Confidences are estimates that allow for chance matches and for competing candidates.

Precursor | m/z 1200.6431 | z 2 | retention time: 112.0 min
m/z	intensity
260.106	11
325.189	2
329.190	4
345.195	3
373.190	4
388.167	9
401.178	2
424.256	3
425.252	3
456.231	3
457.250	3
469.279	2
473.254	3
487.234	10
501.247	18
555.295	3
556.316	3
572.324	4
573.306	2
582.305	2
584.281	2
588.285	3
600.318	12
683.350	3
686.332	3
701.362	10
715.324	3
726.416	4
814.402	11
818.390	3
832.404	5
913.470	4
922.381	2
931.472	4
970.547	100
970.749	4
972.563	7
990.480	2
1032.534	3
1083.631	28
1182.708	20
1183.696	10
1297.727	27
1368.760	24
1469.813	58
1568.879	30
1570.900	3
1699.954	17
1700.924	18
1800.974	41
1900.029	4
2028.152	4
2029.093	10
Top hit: GAMIGAVTMVTADVIPFGLVQGPR
Est. probability: 99%
PTMs: none
Bonds covered: 16 of 23
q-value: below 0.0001
Protein match: Acyl-[acyl-carrier-protein]--UDP-N-acetylglucosamine O-acyltransferase (lpxA, A1B8X9)
Position in protein: 166-189
Species: Paracoccus denitrificans
Order not shown by the fragments: G1-M3, G5-A6, P16-F17, G18-L19, G22-R24
Fragment annotation: y3 +GPR 329.190, y4 +Q 457.250, y5 +V 556.316, y7 +GL 726.416, y9 +PF 970.547, y10 +I 1083.631, y11 +V 1182.708, y12 +D 1297.727, y13 +A 1368.760, y14 +T 1469.813, y15 +V 1568.879, y17 +TM 1800.974, y18 +V 1900.029, b3 +GAM 260.106, b4 +I 373.190, b6 +GA 501.247, b7 +V 600.318, b8 +T 701.362, b9 +M 832.404, b10 +V 931.472, b11 +T 1032.534, b7-H2O 582.305, b8-H2O 683.350, b9-H2O 814.402, b10-H2O 913.470, a4 345.195, a6 473.254, a7 572.324

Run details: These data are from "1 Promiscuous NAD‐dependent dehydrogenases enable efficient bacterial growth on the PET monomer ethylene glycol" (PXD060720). The analysed material came from Paracoccus denitrificans SD1. Sample details: material: cells. Proteins were cut into peptides with trypsin. Acquisition details: instrument Orbitrap Exploris 480, fragmentation HCD.